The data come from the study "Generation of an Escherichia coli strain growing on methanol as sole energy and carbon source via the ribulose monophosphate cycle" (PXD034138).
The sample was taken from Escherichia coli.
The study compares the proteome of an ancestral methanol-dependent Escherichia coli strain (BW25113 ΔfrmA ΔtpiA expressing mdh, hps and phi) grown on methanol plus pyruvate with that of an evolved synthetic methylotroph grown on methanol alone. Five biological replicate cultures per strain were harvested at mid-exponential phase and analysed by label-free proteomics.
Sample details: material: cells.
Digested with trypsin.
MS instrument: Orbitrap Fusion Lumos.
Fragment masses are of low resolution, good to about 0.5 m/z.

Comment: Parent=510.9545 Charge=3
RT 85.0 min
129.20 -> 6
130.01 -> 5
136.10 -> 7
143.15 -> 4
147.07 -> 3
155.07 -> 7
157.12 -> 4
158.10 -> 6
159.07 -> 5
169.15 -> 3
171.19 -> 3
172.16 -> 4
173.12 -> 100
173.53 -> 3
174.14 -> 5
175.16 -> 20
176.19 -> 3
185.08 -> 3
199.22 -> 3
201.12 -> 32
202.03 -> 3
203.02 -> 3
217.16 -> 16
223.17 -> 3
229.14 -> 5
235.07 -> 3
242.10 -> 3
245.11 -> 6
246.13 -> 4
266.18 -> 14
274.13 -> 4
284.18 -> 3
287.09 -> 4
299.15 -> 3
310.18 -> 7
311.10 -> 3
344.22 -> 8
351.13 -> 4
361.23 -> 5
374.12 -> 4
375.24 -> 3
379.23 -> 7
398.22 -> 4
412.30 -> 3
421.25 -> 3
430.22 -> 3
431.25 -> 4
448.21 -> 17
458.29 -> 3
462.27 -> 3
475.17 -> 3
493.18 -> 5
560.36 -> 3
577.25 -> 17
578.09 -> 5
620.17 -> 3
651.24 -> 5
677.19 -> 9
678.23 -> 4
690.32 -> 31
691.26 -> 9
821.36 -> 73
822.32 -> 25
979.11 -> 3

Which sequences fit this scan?
TDKIAVLLGGTSAER [probable]

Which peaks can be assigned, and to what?
173.12 (b3^2); 175.16 (y1); 217.16 (b2); 458.29 (b4); 462.27 (y4); 677.19 (y7); 678.23 (y7 M+1)

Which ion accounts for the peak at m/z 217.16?
Peak m/z 217.16 -> b2: the first 2 residues (TD), charge 1+.